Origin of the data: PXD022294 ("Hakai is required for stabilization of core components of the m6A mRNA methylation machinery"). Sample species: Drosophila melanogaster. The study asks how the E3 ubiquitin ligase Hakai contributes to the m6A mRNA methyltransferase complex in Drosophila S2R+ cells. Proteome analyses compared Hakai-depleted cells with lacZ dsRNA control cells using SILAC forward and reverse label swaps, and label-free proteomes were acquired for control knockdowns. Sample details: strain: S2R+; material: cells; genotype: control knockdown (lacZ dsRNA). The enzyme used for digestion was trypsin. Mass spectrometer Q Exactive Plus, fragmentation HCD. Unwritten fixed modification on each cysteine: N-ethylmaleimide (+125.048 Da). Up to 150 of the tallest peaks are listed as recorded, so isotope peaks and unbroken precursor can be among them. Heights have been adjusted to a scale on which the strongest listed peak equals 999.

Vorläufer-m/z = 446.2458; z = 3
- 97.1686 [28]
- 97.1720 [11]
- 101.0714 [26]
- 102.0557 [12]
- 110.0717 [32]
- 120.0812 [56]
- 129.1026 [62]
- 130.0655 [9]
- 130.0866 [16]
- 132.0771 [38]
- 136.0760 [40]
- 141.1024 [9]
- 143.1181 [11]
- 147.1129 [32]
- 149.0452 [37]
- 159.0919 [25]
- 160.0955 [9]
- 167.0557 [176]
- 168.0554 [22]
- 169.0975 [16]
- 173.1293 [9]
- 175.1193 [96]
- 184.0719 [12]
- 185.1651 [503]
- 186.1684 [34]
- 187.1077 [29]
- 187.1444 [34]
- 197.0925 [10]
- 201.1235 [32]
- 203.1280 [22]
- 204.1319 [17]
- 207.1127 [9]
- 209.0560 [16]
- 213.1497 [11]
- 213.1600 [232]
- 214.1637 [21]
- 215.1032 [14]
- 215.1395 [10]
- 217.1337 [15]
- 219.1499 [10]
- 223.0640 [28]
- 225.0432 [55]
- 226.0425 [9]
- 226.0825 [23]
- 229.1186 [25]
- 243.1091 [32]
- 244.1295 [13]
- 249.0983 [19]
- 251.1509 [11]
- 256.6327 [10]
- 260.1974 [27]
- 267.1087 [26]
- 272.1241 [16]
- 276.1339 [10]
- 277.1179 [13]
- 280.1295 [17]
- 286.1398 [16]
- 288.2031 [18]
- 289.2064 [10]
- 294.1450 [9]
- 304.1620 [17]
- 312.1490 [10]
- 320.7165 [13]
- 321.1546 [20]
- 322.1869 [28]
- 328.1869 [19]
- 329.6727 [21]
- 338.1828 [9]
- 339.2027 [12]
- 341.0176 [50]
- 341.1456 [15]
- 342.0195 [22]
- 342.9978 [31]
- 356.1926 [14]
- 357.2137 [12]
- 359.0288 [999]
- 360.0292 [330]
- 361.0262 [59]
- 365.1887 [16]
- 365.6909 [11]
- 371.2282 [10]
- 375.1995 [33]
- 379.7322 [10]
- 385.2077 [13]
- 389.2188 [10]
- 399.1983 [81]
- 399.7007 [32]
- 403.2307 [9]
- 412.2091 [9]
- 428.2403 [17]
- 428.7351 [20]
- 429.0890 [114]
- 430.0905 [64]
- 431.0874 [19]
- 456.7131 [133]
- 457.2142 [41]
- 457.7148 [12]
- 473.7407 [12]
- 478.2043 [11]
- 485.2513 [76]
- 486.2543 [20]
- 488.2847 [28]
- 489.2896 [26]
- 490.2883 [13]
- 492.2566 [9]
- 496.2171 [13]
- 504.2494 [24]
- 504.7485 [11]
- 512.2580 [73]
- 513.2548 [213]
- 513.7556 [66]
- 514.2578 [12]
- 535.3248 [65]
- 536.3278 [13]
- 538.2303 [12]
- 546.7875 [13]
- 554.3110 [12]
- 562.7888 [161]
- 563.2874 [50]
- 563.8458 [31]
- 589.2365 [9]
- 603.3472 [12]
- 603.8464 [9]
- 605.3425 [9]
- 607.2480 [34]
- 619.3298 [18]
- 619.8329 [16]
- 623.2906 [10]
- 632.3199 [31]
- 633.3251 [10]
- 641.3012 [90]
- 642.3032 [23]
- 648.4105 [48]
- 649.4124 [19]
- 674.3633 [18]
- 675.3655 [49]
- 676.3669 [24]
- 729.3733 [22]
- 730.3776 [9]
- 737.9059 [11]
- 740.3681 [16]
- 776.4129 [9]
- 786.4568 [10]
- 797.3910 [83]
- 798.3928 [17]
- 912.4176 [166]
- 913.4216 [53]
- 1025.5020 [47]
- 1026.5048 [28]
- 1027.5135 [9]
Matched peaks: 175.1193 (y1 +R), 304.1620 (y2 +E), 375.1995 (y3 +A), 512.2580 (y4 +H), 256.6327 (y4++), 641.3012 (y5 +E), 321.1546 (y5++), 740.3681 (y6 +V), 797.3910 (y7 +G), 399.1983 (y7++), 912.4176 (y8 +D), 456.7131 (y8++), 1025.5020 (y9 +L), 513.2548 (y9++), 562.7888 (y10++ +V), 619.3298 (y11++ +L), 213.1600 (b2 +VL), 623.2906 (y5-H2O), 312.1490 (y5-H2O++), 504.2494 (y9-H2O++), 185.1651 (a2), 272.1241 (internal DGV), 286.1398 (internal LDG), 328.1869 (internal VLD), 385.2077 (internal VLDG), 102.0557 (immonium E), 110.0717 (immonium H), 186.1684 (a2 M+1), 214.1637 (b2 M+1), 399.7007 (y7++ M+1), 457.2142 (y8++ M+1), 457.7148 (y8++ M+2), 504.7485 (y9-H2O++ M+1), 513.7556 (y9++ M+1), 514.2578 (y9++ M+2), 563.2874 (y10++ M+1), 619.8329 (y11++ M+1), 642.3032 (y5 M+1), 798.3928 (y7 M+1), 913.4216 (y8 M+1), 1026.5048 (y9 M+1), 1027.5135 (y9 M+2)
Possible peptides:
1. VLVLDGVEHAER	99%
PTMs: none
Precursor error: +0.7 ppm
Intensity explained: 40%
Bonds covered: 11 of 11
Source protein: von Willebrand factor A domain-containing protein 8 (c12.2, M9PHH0)
Residues: 179-190
Taxon: Drosophila melanogaster
Observed mass: 1335.716 Da
Order taken from the database: none